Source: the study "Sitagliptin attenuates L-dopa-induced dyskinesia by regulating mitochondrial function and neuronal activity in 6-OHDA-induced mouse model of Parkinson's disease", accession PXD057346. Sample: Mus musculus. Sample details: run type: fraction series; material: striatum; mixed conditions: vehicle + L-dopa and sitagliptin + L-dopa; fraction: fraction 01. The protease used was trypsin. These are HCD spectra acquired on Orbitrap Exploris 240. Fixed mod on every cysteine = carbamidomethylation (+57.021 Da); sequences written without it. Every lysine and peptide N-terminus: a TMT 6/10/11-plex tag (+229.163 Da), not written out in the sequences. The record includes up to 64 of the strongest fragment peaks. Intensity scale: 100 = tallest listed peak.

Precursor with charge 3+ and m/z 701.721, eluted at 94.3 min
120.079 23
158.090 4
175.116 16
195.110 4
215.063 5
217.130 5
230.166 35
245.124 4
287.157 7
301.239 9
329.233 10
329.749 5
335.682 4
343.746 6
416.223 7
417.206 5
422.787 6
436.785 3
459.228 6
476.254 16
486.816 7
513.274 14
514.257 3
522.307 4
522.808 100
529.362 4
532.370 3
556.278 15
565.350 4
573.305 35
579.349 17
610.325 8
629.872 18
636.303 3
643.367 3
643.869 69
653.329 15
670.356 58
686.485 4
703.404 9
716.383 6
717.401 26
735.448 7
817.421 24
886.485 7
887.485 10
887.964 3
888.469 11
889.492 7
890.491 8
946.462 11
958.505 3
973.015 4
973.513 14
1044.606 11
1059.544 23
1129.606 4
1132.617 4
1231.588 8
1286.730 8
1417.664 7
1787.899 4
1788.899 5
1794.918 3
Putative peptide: VKWGDIEFPPPFGR
Match confidence: confident
Close rivals: none in contention
Modified residues: only the fixed ones
Chemical formula: C96[13C]8H153N21[15N]2O23
Monoisotopic mass: 2102.1719 Da
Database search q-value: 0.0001
Organism: Mus musculus
Observed mass: 2102.141 Da
Order taken from the database: G4-D5, P11-G13
Peaks accounted for:
120.079 → imm F
158.090 → y1-NH3
175.116 → y1
195.110 → int. PP
217.130 → int. FP-CO
230.166 → intact tag
245.124 → int. FP
287.157 → y5 2+
301.239 → a1
329.233 → b1
335.682 → y6 2+
343.746 → b2 2+
436.785 → b3 2+
459.228 → y4-NH3
476.254 → y4
522.808 → b5 2+
556.278 → y5-NH3
573.305 → y5
579.349 → b6 2+
643.869 → b7 2+
653.329 → y6-NH3
670.356 → y6
686.485 → b2
716.383 → int. KWGD
717.401 → b8 2+
817.421 → y7
887.964 → y13 2+
946.462 → y8
1044.606 → b5
1059.544 → y9
1231.588 → y11
1286.730 → b7
1417.664 → y12